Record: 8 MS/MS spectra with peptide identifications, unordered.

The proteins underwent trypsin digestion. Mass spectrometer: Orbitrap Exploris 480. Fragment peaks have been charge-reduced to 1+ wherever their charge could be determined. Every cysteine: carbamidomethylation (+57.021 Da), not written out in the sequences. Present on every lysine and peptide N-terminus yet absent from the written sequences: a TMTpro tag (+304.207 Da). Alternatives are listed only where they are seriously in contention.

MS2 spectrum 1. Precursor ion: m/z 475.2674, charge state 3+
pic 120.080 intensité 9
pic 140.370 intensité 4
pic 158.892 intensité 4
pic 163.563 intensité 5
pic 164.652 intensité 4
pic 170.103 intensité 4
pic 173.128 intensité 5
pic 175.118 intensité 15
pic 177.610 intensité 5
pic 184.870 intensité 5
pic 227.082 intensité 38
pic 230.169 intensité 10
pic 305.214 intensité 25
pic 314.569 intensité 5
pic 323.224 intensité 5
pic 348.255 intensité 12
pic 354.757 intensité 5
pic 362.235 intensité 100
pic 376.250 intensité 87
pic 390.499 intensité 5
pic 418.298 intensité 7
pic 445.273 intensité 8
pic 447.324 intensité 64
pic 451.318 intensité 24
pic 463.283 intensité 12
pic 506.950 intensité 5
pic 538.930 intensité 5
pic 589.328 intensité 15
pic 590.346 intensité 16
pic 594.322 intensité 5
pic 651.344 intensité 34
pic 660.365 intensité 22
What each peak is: 175.118 [y1]; 589.328 [y5]; 660.365 [y6]; 376.250 [b1]; 463.283 [b2]; 594.322 [b3]; 651.344 [b4]; 445.273 [b2-H2O]; 348.255 [a1]; 305.214 [cleaved tag]
Peptide call: ASMGIADSLVR [fairly confident]

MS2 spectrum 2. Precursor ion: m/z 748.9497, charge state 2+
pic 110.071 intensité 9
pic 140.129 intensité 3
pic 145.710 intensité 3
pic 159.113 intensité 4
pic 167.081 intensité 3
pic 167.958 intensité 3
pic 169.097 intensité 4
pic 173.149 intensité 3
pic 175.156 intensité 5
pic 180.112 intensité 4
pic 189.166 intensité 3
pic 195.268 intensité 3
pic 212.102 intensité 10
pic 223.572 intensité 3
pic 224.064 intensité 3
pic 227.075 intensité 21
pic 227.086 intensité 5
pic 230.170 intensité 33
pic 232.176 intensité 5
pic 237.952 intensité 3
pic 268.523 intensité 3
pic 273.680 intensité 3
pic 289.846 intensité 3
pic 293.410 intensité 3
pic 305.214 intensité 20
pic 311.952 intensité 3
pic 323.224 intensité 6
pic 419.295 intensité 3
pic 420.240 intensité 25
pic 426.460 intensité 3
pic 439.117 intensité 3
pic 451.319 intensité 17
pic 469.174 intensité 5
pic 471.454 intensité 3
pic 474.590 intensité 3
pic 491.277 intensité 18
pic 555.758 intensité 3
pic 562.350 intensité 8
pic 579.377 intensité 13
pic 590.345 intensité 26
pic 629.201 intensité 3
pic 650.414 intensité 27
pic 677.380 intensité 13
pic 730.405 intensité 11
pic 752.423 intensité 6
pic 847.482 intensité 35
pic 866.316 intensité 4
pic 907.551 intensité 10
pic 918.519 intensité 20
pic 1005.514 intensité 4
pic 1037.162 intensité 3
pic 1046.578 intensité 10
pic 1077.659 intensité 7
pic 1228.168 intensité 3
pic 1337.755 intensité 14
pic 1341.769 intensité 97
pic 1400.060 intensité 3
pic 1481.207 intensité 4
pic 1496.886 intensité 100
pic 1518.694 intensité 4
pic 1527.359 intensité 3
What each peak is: 451.319 [y1]; 579.377 [y2]; 650.414 [y3]; 907.551 [y6]; 1077.659 [y8]; 420.240 [b1]; 491.277 [b2]; 590.345 [b3]; 677.380 [b4]; 847.482 [b6]; 918.519 [b7]; 1046.578 [b8]; 730.405 [b5-H2O]; 562.350 [a3]; 1496.886 [precursor]; 305.214 [cleaved tag]
Peptide call: DAVSAVAQK [fairly confident]

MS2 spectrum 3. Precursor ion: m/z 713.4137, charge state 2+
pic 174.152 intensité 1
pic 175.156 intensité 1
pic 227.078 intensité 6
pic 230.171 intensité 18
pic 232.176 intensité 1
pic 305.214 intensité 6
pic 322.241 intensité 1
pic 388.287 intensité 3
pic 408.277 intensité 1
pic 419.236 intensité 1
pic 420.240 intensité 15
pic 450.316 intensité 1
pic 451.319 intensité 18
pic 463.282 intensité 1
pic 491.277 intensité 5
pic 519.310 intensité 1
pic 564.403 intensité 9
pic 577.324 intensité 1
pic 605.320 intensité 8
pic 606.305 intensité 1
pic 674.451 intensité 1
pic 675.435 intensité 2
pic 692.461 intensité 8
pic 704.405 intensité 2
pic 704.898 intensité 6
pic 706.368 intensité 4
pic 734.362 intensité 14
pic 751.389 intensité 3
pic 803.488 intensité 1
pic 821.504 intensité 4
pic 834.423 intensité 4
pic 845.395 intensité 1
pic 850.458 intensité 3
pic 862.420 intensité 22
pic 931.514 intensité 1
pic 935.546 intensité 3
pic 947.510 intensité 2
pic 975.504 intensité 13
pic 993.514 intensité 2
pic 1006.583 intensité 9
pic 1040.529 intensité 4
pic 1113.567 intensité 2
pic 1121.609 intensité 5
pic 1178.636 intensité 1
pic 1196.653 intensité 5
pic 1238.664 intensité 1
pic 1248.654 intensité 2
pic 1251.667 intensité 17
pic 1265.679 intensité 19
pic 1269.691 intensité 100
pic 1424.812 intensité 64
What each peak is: 451.319 [y1]; 564.403 [y2]; 692.461 [y3]; 821.504 [y4]; 935.546 [y5]; 1006.583 [y6]; 420.240 [b1]; 491.277 [b2]; 605.320 [b3]; 734.362 [b4]; 862.420 [b5]; 975.504 [b6]; 674.451 [y3-H2O]; 675.435 [y3-NH3]; 803.488 [y4-H2O]; 845.395 [b5-NH3]; 463.282 [a2]; 577.324 [a3]; 706.368 [a4]; 834.423 [a5]; 947.510 [a6]; 704.405 [precursor-H2O²⁺]; 704.898 [precursor-NH3²⁺]; 305.214 [cleaved tag]
Peptide call: DANEQLK [fairly confident]

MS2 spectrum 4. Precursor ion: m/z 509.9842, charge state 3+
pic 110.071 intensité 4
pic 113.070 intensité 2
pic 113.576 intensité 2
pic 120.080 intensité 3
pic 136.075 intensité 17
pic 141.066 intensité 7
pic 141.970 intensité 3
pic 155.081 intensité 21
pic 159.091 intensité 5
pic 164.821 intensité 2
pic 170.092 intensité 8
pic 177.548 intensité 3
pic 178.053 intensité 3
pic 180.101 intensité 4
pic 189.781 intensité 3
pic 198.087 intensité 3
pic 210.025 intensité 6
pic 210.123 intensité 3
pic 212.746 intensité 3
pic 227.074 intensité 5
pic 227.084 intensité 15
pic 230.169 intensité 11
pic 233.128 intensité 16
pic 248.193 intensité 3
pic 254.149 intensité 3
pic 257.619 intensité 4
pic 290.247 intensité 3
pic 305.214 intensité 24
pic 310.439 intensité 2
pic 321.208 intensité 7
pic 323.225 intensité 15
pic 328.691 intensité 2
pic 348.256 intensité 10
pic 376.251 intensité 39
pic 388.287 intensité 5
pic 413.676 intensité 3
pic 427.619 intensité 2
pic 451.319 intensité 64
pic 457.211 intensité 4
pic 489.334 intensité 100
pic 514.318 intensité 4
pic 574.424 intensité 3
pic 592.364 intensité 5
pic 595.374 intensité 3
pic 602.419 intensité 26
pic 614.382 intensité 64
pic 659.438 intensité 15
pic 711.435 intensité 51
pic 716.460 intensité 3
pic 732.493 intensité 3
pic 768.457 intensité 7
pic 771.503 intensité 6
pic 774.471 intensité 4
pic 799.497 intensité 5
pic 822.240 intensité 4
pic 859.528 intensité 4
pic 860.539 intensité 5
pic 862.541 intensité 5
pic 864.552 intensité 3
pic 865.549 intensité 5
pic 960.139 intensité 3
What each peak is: 451.319 [y1]; 614.382 [y2]; 711.435 [y3]; 768.457 [y4]; 376.251 [b1]; 489.334 [b2]; 602.419 [b3]; 659.438 [b4]; 799.497 [b6-H2O]; 348.256 [a1]; 574.424 [a3]; 155.081 [int. GP]; 136.075 [imm Y]; 305.214 [cleaved tag]
Peptide call: ALIGTGPYK [confident]

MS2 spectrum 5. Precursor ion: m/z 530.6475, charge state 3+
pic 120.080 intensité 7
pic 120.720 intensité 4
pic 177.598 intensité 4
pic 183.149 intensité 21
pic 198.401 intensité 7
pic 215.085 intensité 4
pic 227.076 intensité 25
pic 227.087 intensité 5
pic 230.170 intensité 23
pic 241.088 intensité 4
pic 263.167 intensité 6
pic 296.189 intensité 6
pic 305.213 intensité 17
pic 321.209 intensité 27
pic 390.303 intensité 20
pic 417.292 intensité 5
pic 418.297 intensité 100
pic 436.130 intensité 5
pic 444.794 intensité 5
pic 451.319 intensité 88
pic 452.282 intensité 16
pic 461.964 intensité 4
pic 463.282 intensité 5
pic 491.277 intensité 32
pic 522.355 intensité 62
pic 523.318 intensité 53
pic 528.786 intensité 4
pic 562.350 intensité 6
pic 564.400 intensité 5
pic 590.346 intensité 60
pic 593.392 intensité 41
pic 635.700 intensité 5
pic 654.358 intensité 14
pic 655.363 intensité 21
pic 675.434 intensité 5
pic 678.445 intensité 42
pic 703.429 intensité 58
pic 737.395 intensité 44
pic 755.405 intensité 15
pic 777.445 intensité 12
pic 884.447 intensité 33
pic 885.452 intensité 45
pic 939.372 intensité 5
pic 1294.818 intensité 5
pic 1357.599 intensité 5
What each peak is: 451.319 [y1]; 522.355 [y2]; 593.392 [y3]; 452.282 [b1]; 523.318 [b2]; 654.358 [b3]; 755.405 [b4]; 884.447 [b5]; 737.395 [b4-H2O]; 120.080 [imm F]; 305.213 [cleaved tag]
Peptide call: FAMTELAAK [confident]

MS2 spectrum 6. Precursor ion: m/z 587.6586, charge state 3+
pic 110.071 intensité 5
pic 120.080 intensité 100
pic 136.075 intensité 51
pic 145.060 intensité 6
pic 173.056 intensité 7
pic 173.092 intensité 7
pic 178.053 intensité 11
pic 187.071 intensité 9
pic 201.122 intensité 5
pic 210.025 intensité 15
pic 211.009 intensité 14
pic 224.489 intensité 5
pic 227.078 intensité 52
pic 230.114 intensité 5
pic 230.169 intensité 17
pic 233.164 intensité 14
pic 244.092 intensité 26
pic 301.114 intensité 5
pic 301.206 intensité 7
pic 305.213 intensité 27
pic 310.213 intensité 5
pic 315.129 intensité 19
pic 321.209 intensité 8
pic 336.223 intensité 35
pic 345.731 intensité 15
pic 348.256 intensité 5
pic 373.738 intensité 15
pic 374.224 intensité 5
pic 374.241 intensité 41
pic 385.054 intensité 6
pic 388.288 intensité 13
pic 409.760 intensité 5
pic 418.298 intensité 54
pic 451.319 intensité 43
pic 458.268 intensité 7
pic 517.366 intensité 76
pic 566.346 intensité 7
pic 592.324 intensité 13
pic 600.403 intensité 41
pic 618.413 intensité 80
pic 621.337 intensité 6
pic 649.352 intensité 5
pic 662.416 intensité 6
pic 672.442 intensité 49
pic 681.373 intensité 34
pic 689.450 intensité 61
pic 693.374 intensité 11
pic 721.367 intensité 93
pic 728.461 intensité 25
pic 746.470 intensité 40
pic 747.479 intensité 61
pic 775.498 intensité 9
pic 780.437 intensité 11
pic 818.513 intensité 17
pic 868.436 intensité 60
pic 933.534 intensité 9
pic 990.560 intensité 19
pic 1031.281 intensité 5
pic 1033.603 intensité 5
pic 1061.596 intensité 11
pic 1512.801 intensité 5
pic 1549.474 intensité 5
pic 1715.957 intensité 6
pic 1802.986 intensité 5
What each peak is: 451.319 [y1]; 566.346 [y2]; 681.373 [y3]; 780.437 [y4]; 592.324 [b3]; 721.367 [b4]; 868.436 [b5]; 693.374 [a4]; 120.080 [imm F]; 305.213 [cleaved tag]
Peptide call: SAEEFLVDDK [fairly confident]

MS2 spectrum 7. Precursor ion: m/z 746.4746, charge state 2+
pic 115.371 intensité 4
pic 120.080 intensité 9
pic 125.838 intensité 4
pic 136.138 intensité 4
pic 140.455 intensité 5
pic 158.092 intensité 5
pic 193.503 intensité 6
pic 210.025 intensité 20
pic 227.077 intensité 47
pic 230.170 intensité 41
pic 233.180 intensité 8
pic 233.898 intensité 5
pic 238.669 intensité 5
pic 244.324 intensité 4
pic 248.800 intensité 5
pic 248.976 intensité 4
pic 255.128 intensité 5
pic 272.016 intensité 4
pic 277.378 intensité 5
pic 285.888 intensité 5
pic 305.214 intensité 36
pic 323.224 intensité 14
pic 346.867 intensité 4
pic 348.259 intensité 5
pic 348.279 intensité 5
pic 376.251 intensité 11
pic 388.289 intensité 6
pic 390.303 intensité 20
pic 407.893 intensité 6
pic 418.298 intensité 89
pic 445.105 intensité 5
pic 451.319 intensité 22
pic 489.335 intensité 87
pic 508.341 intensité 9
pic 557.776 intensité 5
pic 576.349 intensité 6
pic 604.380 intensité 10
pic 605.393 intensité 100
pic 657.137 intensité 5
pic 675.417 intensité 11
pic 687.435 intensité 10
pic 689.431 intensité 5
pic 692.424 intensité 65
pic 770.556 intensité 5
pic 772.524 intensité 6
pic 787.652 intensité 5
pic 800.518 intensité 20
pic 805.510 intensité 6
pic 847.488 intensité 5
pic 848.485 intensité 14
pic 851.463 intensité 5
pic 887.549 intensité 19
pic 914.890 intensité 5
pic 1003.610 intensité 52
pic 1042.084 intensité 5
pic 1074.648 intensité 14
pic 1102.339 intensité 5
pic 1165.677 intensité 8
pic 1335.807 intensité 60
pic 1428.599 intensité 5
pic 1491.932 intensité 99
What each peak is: 451.319 [y1]; 508.341 [y2]; 605.393 [y3]; 692.424 [y4]; 805.510 [y5]; 1003.610 [y7]; 1074.648 [y8]; 418.298 [b1]; 489.335 [b2]; 687.435 [b4]; 800.518 [b5]; 887.549 [b6]; 390.303 [a1]; 772.524 [a5]; 1491.932 [precursor]; 305.214 [cleaved tag]
Peptide call: LAPTISPGK [confident]

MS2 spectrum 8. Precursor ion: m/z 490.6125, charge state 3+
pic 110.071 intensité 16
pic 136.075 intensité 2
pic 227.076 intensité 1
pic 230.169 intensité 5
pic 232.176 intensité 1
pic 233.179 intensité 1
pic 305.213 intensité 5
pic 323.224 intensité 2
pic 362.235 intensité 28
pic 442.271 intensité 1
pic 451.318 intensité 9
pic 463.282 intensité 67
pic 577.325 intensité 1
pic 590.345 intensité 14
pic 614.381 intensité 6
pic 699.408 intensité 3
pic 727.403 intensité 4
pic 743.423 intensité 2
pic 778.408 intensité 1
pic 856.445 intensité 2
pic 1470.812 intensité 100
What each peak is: 451.318 [y1]; 614.381 [y2]; 743.423 [y3]; 590.345 [b3]; 727.403 [b4]; 856.445 [b5]; 699.408 [a4]; 110.071 [imm H]; 136.075 [imm Y]; 305.213 [cleaved tag]
Peptide call: IGDHEYK [fairly confident]